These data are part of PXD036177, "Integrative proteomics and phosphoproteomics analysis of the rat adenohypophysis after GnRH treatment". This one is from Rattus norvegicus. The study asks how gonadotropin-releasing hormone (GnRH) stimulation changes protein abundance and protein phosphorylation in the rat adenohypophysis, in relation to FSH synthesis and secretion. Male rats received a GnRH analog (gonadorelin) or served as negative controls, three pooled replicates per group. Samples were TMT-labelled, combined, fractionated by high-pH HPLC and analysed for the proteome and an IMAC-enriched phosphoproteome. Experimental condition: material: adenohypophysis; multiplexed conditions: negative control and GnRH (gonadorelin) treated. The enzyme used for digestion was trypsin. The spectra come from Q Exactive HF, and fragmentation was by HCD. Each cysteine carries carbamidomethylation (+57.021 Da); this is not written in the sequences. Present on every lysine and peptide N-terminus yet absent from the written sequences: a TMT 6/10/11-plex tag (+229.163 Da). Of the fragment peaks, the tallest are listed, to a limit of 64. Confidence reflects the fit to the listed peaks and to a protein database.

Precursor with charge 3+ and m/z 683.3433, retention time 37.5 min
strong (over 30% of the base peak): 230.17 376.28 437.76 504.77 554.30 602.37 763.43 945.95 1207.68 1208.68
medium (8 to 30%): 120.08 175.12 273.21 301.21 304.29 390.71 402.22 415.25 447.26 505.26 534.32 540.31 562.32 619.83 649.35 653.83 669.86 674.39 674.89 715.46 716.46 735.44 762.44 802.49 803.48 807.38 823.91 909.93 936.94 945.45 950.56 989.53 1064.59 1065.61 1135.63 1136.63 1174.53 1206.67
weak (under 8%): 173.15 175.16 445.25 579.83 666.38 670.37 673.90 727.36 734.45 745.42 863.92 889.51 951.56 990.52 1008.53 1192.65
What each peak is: 175.12 y1 +R; 823.91 y11(2+); 402.22 b2 +GD; 437.76 b4(2+) +KD; 653.83 b8(2+); 727.36 b9(2+) +F; 807.38 b10(2+) +C; 863.92 b11(2+) +L; 120.08 imm. F; 230.17 intact tag
Call: GDKDCTGNFCLFR (good, 90%)
Mods: only the fixed ones | Molecular formula: C82[13C]8H140N22[15N]2O26S2 | Mass error: +2.9 ppm | Share of listed intensity explained: 20% | Bond coverage: 7 of 12 | Neutral mass: 2047.008 Da | Residues whose order the peaks leave open: G1-D2, K3-D4, C5-N8
Probably mixed in: ANFSLPEK, charge 2, m/z 682.40; its peaks: 376.28 y1; 415.25 b2; 562.32 b3; 602.37 y3; 649.35 b4; 762.44 b5; 802.49 y5